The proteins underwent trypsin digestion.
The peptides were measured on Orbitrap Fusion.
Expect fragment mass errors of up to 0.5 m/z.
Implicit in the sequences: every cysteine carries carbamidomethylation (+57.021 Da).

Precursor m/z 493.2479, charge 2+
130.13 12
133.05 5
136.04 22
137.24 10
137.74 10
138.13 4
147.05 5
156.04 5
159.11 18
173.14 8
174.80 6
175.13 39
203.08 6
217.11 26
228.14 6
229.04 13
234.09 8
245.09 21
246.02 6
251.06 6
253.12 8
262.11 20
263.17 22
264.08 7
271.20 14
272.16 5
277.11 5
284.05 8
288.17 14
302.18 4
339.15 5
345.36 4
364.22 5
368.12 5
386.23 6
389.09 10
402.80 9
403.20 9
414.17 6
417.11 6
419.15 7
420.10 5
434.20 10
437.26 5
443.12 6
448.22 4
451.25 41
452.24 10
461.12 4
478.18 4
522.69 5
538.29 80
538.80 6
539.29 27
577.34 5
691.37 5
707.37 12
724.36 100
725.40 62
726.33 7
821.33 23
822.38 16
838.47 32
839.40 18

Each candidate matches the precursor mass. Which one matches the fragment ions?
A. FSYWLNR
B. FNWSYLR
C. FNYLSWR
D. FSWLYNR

The peptide is FNWSYLR (B). b and y ions matched: 3 for A, 9 for B, 7 for C and 4 for D.

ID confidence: high, 99%
Ion assignments:
m/z 136.04: Y immonium
m/z 159.11: W immonium
m/z 175.13: y1
m/z 234.09: a2
m/z 245.09: b2-NH3
m/z 262.11: b2
m/z 271.20: y2-NH3
m/z 288.17: y2
m/z 434.20: y3-NH3
m/z 448.22: b3
m/z 451.25: y3
m/z 452.24: y3 13C
m/z 538.29: y4
m/z 707.37: y5-NH3
m/z 724.36: y5
m/z 838.47: y6
m/z 839.40: y6 13C